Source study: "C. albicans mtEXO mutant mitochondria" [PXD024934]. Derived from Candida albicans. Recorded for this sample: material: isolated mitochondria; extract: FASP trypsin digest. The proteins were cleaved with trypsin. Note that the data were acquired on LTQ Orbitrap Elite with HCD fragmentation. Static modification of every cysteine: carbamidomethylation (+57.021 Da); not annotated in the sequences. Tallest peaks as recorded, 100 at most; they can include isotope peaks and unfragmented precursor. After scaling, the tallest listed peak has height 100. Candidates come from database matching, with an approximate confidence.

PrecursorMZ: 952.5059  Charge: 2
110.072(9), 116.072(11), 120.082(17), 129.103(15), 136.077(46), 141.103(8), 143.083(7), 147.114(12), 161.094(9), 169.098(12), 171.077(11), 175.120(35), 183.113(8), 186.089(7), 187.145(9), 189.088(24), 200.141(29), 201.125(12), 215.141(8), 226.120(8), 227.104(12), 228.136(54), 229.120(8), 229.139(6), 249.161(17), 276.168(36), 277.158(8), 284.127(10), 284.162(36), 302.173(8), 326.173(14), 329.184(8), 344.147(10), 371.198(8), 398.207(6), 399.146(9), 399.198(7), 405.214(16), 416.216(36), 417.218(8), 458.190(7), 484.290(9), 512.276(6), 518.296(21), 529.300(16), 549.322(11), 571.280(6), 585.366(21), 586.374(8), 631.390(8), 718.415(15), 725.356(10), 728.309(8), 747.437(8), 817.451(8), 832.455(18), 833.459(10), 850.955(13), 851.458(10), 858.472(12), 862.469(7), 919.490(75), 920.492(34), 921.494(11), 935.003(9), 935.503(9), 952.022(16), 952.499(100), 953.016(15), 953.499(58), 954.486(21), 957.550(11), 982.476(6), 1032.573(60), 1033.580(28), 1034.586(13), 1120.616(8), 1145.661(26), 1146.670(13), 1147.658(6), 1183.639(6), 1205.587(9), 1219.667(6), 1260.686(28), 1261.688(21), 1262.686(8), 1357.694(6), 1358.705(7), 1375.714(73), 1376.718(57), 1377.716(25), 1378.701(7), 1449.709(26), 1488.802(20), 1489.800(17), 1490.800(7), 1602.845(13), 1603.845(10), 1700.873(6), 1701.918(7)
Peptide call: STLNIDDLLSNSILETR
Posterior probability: 99%
Elemental formula: C80H138N22O31 | Precursor mass error: +3.9 ppm | Intensity explained: 60% | Observed mass: 1902.997 Da
Ions assigned:
| m/z | ion |
|---|---|
| 919.49 | y8 |
| 1375.71 | y12 |
| 1032.57 | y9 |
| 1376.72 | y12 isotope |
| 228.14 | LN internal |
| 284.16 | b3-H2O |
| 276.17 | y2 |
| 416.22 | b4 |
| 175.12 | y1 |
| 920.49 | y8 isotope |
| 200.14 | LN-CO internal |
| 1260.69 | y11 |
| 1033.58 | y9 isotope |
| 1145.66 | y10 |
| 1377.72 | y12 2nd isotope |
| 189.09 | b2 |
| 518.30 | y4 |
| 1261.69 | y11 isotope |
| 1488.80 | y13 |
| 832.46 | y7 |
| 1489.80 | y13 isotope |
| 405.21 | y3 |
| 529.30 | b5 |
| 718.42 | y6 |
| 1146.67 | y10 isotope |
| 1034.59 | y9 2nd isotope |
| 1602.85 | y14 |
| 858.47 | y15++ |
| 201.13 | LS internal |
| 171.08 | b2-H2O |
| 921.49 | y8 2nd isotope |
| 1603.85 | y14 isotope |
| 344.15 | IDD internal |
| 833.46 | y7 isotope |
| 187.15 | TL-CO internal |
| 161.09 | a2 |
| 215.14 | TL internal |
| 183.11 | LS-H2O internal |
| 229.12 | ID internal |
| 1262.69 | y11 2nd isotope |
| 329.18 | TLN internal |
| 302.17 | b3 |
| 417.22 | b4 isotope |
| 1358.71 | y12-H2O isotope |
| 458.19 | NIDD internal |
| 1490.80 | y13 2nd isotope |
| 512.28 | b5-NH3 |
| 398.21 | b4-H2O |
| 229.14 | LN internal isotope |
| 1357.69 | y12-H2O |